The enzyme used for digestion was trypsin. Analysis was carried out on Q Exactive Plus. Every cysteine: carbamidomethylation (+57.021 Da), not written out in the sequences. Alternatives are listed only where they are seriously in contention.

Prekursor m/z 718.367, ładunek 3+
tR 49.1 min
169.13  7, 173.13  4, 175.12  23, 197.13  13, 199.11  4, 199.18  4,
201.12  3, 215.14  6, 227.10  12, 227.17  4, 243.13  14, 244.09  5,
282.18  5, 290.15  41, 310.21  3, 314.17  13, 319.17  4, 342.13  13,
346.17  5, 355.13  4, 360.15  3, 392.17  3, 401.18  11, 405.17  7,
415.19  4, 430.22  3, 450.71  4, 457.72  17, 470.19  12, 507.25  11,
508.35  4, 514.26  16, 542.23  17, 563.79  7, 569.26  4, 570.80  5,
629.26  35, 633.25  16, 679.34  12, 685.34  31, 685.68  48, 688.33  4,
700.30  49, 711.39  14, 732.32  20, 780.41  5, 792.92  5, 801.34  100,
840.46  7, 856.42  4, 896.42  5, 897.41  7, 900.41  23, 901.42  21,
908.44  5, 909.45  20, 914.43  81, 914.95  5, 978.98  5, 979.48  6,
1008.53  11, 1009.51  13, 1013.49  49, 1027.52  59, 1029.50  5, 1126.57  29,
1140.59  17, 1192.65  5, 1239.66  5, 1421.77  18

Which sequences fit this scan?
{"VPEDQYPALLLLTASHDDR": 0.95}

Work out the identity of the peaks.
y7 801.34; y8 914.43; y9 1027.52; b9 1013.49; y6 700.30; y18+++ isotope 685.68; y2 290.15; y5 629.26; y18+++ 685.34; b10 1126.57; y1 175.12; b8 900.41; b6 732.32; y13 1421.77; y10 1140.59; y4 542.23; y8++ 457.72; PEDQY internal 633.25; y9++ 514.26; y13++ 711.39; b2 197.13; y9-H2O 1009.51; PED internal 342.13; PEDQ internal 470.19; PE internal 227.10; y7++ 401.18; a2 169.13; y3 405.17; y8-NH3 897.41; LT internal 215.14; PAL internal 282.18; b11 1239.66; y14++ 792.92; DQ internal 244.09; y17++ 978.98; y8-H2O 896.42; y10++ 570.80; PE-CO internal 199.11; LL internal 227.17; LL-CO internal 199.18; b5 569.26; y7-H2O++ 392.17